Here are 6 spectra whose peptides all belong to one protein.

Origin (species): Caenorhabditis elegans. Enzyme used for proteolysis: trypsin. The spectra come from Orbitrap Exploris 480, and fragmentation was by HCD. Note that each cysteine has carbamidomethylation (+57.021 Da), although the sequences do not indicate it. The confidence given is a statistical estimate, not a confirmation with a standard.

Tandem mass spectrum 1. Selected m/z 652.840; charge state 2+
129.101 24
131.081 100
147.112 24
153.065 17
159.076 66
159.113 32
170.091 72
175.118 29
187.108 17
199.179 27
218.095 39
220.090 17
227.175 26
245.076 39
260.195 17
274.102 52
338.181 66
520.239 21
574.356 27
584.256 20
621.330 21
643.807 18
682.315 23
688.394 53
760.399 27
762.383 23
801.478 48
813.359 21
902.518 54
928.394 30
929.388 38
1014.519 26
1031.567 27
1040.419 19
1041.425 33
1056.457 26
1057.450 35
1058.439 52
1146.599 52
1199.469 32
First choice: SADETLNSNLLK (99%)
Assigned peaks: y1 at 147.112, y2 at 260.195, y5 at 574.356, y6 at 688.394, y7 at 801.478, y8 at 902.518, y9 at 1031.567, y10 at 1146.599, b2 at 159.076, b3 at 274.102, y1-H2O at 129.101, a2 at 131.081

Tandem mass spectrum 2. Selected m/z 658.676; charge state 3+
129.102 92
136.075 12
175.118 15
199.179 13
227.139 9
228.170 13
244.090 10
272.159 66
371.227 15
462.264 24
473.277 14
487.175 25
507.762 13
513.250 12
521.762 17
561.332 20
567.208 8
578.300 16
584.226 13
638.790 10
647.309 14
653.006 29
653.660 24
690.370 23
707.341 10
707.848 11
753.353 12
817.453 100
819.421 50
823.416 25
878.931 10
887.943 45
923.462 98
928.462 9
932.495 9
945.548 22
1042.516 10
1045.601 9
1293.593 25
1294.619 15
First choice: KAEAERDELIEEVSSLR (99%)
Assigned peaks: y1 at 175.118, y4 at 462.264, y5 at 561.332, y6 at 690.370, y7 at 819.421, y8 at 932.495, y9 at 1045.601, y14++ at 823.416, y15++ at 887.943, y16++ at 923.462, b9 at 1042.516, b9++ at 521.762, b10++ at 578.300, b12++ at 707.341, y15-H2O++ at 878.931, b9-NH3++ at 513.250, parent-NH3+++ at 653.006, b12++ M+1 at 707.848

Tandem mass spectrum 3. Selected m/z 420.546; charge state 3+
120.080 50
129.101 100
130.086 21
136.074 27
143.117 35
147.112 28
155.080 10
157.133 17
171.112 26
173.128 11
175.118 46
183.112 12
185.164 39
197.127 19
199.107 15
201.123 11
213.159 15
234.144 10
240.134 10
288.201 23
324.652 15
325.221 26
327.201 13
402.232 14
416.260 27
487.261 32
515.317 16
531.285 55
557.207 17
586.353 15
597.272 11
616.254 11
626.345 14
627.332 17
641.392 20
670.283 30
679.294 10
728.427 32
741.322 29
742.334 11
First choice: QKDDEIDQLR (99%)
Assigned peaks: y1 at 175.118, y2 at 288.201, y3 at 416.260, y4 at 531.285, b5 at 616.254, b2-NH3 at 240.134, b2-H2O++ at 120.080

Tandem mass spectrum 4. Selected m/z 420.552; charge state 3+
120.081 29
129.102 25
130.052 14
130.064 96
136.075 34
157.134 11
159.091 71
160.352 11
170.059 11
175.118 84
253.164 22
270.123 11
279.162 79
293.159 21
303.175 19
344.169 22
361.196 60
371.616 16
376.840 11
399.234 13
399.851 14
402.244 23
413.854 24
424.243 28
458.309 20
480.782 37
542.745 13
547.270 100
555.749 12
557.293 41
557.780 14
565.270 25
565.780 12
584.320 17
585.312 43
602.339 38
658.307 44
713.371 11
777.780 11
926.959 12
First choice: LREWQWWR (99%)
Assigned peaks: y1 at 175.118, y2 at 361.196, y3 at 547.270, b3 at 399.234, b4 at 585.312, b4++ at 293.159, b5 at 713.371, y2-NH3 at 344.169, y4-NH3 at 658.307, y7-NH3++ at 565.270, b2-NH3 at 253.164, W immonium at 159.091

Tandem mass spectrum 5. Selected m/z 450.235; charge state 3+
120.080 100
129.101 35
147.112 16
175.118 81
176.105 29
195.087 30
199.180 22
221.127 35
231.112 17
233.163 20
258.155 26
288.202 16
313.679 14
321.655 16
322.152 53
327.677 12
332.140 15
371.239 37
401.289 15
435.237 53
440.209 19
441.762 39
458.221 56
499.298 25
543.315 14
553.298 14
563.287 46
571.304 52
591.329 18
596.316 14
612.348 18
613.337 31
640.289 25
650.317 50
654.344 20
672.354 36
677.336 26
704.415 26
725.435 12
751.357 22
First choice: KAEELTNQLM(+15.99)R (99%)
Assigned peaks: y1 at 175.118, y2 at 322.152, y3 at 435.237, y4 at 563.287, y5 at 677.336, b4 at 458.221, b5 at 571.304, b6 at 672.354, y2-CH4SO at 258.155, y3-CH4SO at 371.239, y4-CH4SO at 499.298, y5-CH4SO at 613.337, b4-H2O at 440.209, b5-H2O at 553.298, b6-H2O at 654.344, b6-H2O++ at 327.677

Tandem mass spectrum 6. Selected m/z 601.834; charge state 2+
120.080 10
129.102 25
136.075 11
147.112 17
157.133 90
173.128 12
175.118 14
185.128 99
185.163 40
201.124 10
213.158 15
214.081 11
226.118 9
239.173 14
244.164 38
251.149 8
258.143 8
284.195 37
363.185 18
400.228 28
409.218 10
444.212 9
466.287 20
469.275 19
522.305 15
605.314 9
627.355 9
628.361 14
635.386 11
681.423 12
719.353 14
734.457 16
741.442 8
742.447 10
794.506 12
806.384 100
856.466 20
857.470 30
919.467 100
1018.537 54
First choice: ALVLSNELSEK (99%)
Assigned peaks: y1 at 147.112, y3 at 363.185, y5 at 605.314, y6 at 719.353, y7 at 806.384, y8 at 919.467, y9 at 1018.537, b2 at 185.128, b3 at 284.195, y1-H2O at 129.102, y2-H2O at 258.143, a2 at 157.133, internal LS-CO at 173.128, internal LV-CO at 185.163, internal LS at 201.124, internal LV at 213.158

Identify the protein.
Non-muscle myosin heavy chain II (nmy-2, Q22869).